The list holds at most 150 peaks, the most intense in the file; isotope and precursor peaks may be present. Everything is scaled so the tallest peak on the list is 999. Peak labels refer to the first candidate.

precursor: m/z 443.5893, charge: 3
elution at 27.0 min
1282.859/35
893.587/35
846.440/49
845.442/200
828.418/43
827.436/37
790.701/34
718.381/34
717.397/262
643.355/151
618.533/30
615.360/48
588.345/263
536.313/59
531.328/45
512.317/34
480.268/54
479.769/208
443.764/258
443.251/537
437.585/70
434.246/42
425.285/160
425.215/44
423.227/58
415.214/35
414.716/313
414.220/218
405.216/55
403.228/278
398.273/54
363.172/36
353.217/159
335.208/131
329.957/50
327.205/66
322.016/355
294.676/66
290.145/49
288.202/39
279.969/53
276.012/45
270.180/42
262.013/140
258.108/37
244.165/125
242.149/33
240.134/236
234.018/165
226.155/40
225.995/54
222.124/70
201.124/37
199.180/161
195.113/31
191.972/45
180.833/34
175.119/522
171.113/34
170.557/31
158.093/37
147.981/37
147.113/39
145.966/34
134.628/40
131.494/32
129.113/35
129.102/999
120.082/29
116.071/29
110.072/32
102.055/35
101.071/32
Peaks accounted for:
m/z 175.119: y1 +R
m/z 290.145: y2 +D
m/z 403.228: y3 +L
m/z 531.328: y4 +K
m/z 588.345: y5 +G
m/z 294.676: y5^2
m/z 717.397: y6 +E
m/z 845.442: y7 +Q
m/z 423.227: y7^2
m/z 479.769: y8^2 +I
m/z 536.313: y9^2 +L
m/z 158.093: y1-NH3
m/z 827.436: y7-H2O
m/z 828.418: y7-NH3
m/z 414.220: y7-H2O^2
m/z 414.716: y7-NH3^2
m/z 240.134: b2-H2O
m/z 353.217: b3-H2O
m/z 102.055: a1
m/z 437.585: prec-H2O^3
m/z 242.149: int IQ
m/z 258.108: int QE
m/z 101.071: Imm-Q
m/z 129.113: Imm-R
m/z 415.214: y7-NH3^2 isotope
m/z 480.268: y8^2 isotope
m/z 846.440: y7 isotope
Assignment: EKLIQEGKLDR
How sure: 99%
Modifications: none; Elemental formula: C57H101N17O19; Precursor error: +0.1 ppm; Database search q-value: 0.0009; Organism: Homo sapiens; Observed mass: 1327.746 Da; Residues the ladder does not order: E1-K2

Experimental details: The sample was obtained from Homo sapiens. Experimental condition: run type: fraction series; material: kidney cortex biopsy, pooled; fraction: gel slice 22. Enzymatic digestion was performed using trypsin. The instrument in this experiment was Q Exactive HF.